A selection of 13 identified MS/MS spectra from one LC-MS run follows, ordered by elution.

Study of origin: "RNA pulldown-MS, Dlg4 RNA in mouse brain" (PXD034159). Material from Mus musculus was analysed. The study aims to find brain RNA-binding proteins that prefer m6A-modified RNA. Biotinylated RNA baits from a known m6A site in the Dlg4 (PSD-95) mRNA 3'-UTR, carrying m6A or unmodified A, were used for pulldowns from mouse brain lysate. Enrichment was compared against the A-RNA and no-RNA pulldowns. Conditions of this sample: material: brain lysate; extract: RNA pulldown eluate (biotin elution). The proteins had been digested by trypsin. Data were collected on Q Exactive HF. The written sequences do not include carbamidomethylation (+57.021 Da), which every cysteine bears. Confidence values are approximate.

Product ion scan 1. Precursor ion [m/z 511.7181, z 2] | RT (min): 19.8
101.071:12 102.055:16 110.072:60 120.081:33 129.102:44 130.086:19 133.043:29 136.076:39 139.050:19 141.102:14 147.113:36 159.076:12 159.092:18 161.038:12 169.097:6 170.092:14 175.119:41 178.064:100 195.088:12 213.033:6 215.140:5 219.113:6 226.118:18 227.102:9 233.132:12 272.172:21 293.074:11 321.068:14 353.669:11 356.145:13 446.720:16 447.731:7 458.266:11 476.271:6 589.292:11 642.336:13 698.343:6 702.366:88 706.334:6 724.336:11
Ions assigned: 102.055 immonium E, 129.102 y1-18, 130.086 y1-17, 133.043 a1, 147.113 y1, 293.074 a2, 321.068 b2, 356.145 int(PEE), 458.266 y4-18, 476.271 y4, 702.366 y6
Interpretation: CCPEESLK
Confidence: 90%

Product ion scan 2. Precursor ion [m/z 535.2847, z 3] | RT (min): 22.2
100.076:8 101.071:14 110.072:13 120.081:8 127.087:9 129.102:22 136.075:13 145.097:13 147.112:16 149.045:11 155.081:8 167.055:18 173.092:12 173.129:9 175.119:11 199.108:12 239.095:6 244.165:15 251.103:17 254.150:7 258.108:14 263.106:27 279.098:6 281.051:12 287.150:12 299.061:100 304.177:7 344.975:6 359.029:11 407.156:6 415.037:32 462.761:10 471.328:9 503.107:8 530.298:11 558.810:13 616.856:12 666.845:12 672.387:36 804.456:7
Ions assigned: 129.102 y1-18, 145.097 a2, 147.112 y1, 155.081 b2-18, 173.092 b2, 244.165 a3, 254.150 b3-18, 471.328 y4, 530.298 y10^2, 558.810 y11^2, 666.845 y13^2, 804.456 y7
Interpretation: ATVSEGPSASVM(ox)PVKK
Confidence: 90%

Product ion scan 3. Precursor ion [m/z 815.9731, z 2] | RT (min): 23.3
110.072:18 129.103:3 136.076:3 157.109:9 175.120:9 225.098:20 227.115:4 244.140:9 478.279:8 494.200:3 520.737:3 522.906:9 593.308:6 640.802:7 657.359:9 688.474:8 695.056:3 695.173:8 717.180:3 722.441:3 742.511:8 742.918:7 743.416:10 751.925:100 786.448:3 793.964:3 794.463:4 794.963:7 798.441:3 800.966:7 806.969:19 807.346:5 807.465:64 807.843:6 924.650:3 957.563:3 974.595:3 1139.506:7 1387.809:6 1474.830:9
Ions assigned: 129.103 y1-18, 227.115 b2-17, 244.140 b2, 657.359 y6, 742.918 b14^2, 743.416 b14^2 iso1, 806.969 p-18^2, 807.465 p-17^2, 957.563 b9-17, 974.595 b9, 1387.809 y13, 1474.830 y14
Interpretation: RSPVPARPLPPTSQK
Confidence: 90%

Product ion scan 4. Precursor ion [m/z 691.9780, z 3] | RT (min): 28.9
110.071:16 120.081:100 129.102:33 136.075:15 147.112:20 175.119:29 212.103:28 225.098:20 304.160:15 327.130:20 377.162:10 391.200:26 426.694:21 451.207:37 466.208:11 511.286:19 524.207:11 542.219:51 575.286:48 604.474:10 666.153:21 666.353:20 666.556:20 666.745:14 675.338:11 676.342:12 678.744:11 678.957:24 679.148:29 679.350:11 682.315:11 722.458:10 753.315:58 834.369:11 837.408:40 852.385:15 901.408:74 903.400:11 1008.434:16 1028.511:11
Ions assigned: 110.071 immonium H, 120.081 immonium F, 129.102 y1-18, 147.112 y1, 212.103 int(PN), 225.098 b2, 327.130 int(PND), 377.162 b7^2, 391.200 y3, 426.694 b8^2, 451.207 y8^2, 511.286 y5-64, 524.207 b5-18, 542.219 b5, 575.286 y5, 753.315 b7, 834.369 b8-18, 837.408 y8-64, 852.385 b8, 901.408 y8, 1008.434 b10-18
Interpretation: SHSTEPNVSSFPNDPSPM(ox)K
Confidence: 90%

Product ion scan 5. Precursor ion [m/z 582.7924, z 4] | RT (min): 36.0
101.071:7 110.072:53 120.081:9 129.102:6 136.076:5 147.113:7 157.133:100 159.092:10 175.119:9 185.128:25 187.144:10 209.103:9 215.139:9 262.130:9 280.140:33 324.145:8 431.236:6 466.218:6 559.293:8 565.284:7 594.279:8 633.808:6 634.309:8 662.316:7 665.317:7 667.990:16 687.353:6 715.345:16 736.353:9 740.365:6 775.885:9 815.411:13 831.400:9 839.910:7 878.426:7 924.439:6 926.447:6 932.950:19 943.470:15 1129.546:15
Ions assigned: 101.071 immonium Q, 110.072 immonium H, 157.133 a2, 159.092 immonium W, 175.119 y1, 185.128 b2, 209.103 int(AH), 280.140 int(AAH), 324.145 int(HW), 431.236 y3, 466.218 int(AAHW), 559.293 y4, 565.284 y8^2, 633.808 y9^2, 634.309 y9^2 iso1, 667.990 y16^3, 687.353 y5, 715.345 y18^3, 740.365 y12^2, 775.885 y13^2, 815.411 y6, 831.400 y14-17^2, 839.910 y14^2, 924.439 y15-17^2, 926.447 y7-17, 932.950 y15^2, 943.470 y7, 1129.546 y8
Interpretation: AIAAHWQAAAAHWQQQQQQR
Confidence: 99%

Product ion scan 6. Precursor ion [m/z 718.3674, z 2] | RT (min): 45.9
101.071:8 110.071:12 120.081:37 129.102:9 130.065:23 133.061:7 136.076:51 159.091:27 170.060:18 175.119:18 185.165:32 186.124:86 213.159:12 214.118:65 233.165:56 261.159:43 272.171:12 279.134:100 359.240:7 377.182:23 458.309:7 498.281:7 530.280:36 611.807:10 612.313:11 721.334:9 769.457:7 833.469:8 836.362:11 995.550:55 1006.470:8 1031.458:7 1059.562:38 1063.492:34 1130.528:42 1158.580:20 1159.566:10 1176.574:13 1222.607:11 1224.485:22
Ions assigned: 136.076 immonium Y, 175.119 y1, 186.124 a2, 214.118 b2, 359.240 y3, 377.182 b3, 458.309 y4, 498.281 y9-64^2, 530.280 y9^2, 611.807 y10^2, 612.313 y10^2 iso1, 769.457 y7-64, 995.550 y9-64, 1130.528 b10-18, 1222.607 y10
Interpretation: NVYPEDM(ox)IVALR
Confidence: 99%

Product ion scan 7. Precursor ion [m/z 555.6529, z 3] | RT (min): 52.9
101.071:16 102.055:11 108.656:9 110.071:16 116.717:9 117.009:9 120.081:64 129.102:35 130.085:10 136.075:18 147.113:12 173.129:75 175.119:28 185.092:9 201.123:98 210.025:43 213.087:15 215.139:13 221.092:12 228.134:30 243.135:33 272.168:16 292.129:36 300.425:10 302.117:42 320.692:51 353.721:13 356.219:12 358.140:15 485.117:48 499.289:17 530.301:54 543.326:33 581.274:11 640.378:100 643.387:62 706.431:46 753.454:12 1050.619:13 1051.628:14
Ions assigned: 173.129 a2, 175.119 y1, 201.123 b2, 272.168 y5^2, 302.117 int(PGM(ox)), 320.692 y6^2, 543.326 y5, 640.378 y6, 753.454 y7
Interpretation: TVIPGM(ox)PTVIPPGLTR
Confidence: 90%

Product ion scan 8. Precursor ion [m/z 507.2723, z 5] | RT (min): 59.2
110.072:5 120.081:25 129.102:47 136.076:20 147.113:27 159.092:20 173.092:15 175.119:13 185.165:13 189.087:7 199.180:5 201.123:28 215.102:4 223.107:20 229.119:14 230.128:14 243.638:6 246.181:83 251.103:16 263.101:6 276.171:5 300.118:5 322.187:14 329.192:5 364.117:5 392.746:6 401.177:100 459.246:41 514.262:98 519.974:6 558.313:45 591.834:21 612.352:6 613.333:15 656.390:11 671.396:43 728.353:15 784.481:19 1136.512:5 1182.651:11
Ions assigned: 110.072 immonium H, 120.081 immonium F, 175.119 y1, 201.123 int(DI-28), 215.102 int(VD), 229.119 int(DI), 230.128 y3^2, 276.171 int(FK), 300.118 int(PSD), 322.187 y2, 364.117 int(DTM(ox)), 392.746 y6^2, 401.177 b3, 459.246 y3, 514.262 b4, 558.313 y4, 591.834 y10^2, 613.333 b5, 671.396 y5, 728.353 b6, 784.481 y6, 1182.651 y10
Interpretation: REDIVDTM(ox)VFKPSDVLLVHFR
Confidence: 99%

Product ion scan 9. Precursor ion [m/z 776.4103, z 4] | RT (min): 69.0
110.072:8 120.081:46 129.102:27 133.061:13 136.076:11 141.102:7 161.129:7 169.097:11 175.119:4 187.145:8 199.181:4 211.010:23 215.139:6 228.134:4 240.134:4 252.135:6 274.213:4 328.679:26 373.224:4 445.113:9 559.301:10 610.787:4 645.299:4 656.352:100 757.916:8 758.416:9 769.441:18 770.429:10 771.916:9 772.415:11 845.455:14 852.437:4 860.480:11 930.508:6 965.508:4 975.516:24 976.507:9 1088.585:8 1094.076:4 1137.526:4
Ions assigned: 120.081 immonium F, 141.102 int(PA-28), 169.097 int(PA), 175.119 y1, 240.134 int(PAA), 328.679 y5^2, 373.224 int(KPF), 559.301 y4, 656.352 y5, 769.441 y6, 771.916 b14^2, 772.415 b14^2 iso1, 845.455 b15^2, 1094.076 b21^2
Interpretation: GTKPFKPLEQLM(ox)GVFPAASGNFLPPTWR
Confidence: 90%

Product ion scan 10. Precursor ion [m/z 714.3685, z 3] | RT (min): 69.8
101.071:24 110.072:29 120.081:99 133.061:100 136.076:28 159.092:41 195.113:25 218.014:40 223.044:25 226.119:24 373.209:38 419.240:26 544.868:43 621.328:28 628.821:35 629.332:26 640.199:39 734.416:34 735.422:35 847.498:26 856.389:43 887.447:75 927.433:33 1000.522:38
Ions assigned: 101.071 immonium Q, 110.072 immonium H, 373.209 y3, 856.389 y7, 887.447 b8, 927.433 y8, 1000.522 b9
Interpretation: LPLM(ox)SLTDLLTAAM(ox)QHPEK
Confidence: 90%

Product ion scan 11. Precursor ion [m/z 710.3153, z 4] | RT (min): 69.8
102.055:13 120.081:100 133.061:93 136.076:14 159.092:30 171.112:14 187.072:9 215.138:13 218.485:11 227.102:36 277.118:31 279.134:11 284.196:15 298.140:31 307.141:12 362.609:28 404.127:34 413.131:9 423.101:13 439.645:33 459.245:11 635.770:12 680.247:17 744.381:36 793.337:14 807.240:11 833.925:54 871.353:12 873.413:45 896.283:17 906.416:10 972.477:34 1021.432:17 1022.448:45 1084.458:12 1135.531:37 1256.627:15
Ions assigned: 102.055 immonium E, 120.081 immonium F, 423.101 b3, 459.245 y3, 744.381 y6, 807.240 b7-18, 833.925 y15^2, 873.413 y7, 896.283 b8, 972.477 y8, 1256.627 y11
Interpretation: M(ox)CDPGM(ox)TAFEPEALGNLVEGLDFHR
Confidence: 90%
Likely also present: LGILDLLDEECK, charge 2, m/z 709.37; its peaks: 171.112 b2, 284.196 b3, 307.141 y2, 680.247 y5, 793.337 y6, 906.416 y7

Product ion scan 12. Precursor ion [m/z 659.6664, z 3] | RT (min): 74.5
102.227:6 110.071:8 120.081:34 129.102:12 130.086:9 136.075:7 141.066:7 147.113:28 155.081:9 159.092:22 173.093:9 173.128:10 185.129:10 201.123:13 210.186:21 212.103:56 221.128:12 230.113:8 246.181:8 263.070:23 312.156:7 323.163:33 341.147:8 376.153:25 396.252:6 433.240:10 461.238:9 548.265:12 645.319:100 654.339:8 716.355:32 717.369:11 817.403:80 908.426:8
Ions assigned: 129.102 y1-18, 130.086 y1-17, 141.066 b2-18, 147.113 y1, 155.081 int(TA-18), 173.093 int(TA), 185.129 int(AL), 201.123 y2-17, 212.103 b3-18, 230.113 b3, 263.070 int(M(ox)D), 323.163 y6^2, 376.153 int(IM(ox)D), 433.240 y4, 461.238 int(SLIM(ox)), 548.265 y5, 645.319 y6, 654.339 b7-18, 716.355 y7, 817.403 y8
Interpretation: GTALESLIM(ox)DITAPDSQAK
Confidence: 90%

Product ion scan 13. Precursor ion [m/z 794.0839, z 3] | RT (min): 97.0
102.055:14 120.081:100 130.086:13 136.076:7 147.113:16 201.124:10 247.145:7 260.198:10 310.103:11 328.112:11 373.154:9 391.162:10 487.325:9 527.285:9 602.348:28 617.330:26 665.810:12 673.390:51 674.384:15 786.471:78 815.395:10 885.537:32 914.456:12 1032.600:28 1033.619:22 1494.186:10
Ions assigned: 102.055 immonium E, 120.081 immonium F, 130.086 y1-17, 147.113 y1, 201.124 int(TV), 247.145 int(FV), 260.198 y2, 373.154 b4-18, 391.162 b4, 487.325 y4, 602.348 y5, 617.330 b6, 673.390 y6, 786.471 y7, 815.395 b8-18, 885.537 y8, 914.456 b9-18, 1032.600 y9
Interpretation: AATM(ox)LLDTVEESAFVLADNLLK
Confidence: 90%